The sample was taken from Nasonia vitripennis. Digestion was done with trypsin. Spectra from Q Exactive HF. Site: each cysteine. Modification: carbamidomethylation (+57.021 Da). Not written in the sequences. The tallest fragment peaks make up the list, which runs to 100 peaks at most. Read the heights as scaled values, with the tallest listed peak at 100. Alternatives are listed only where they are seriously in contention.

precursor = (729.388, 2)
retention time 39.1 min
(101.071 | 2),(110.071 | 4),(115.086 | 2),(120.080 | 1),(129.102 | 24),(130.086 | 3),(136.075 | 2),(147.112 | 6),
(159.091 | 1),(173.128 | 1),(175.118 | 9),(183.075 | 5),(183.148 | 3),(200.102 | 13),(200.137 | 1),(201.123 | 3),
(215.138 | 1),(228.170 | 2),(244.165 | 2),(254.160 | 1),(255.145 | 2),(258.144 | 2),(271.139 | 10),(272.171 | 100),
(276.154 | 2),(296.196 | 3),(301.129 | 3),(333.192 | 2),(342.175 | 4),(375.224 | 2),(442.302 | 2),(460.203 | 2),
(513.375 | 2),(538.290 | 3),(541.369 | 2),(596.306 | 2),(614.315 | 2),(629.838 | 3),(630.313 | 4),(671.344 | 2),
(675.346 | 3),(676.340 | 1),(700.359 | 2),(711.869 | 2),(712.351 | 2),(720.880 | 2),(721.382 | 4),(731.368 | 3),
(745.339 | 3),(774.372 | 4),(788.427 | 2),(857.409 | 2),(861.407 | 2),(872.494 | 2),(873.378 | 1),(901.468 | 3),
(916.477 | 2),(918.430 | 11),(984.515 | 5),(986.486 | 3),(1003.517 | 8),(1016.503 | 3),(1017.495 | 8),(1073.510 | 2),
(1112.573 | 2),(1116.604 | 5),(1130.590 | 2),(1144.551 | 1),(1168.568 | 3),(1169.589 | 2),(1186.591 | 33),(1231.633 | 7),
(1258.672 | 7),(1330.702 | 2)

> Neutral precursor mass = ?
By the relation M = (m/z − 1.00728) × 2, M is 1456.761 Da.

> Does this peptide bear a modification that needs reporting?
No, none.

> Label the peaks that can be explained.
{"y1 +K": 147.11, "y2 +E": 276.15, "y3 +V": 375.22, "y4 +Y": 538.29, "y5 +H": 675.35, "y6 +L": 788.43, "y7 +Q": 916.48, "y8 +S": 1003.52, "y9 +L": 1116.60, "y11 +AA": 1258.67, "y11++": 629.84, "b2 +AQ": 200.10, "b3 +A": 271.14, "b4 +A": 342.18, "y1-H2O": 129.10, "y1-NH3": 130.09, "y2-H2O": 258.14, "y8-NH3": 986.49, "b2-NH3": 183.08, "p-NH3++": 720.88, "imm(Q)": 101.07, "imm(H)": 110.07, "imm(Y)": 136.08}

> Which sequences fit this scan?
AQAALSQLHYVEK
Probability: 99%
Other contenders: nothing close
Probably mixed in: KVTIVGSPESQWK (2+, m/z 729.90): b2 228.17, y2 333.19, b4 442.30, b5 541.37, y6 774.37, y7 861.41, y8 918.43, y9 1017.50, y11 1231.63, y12 1330.70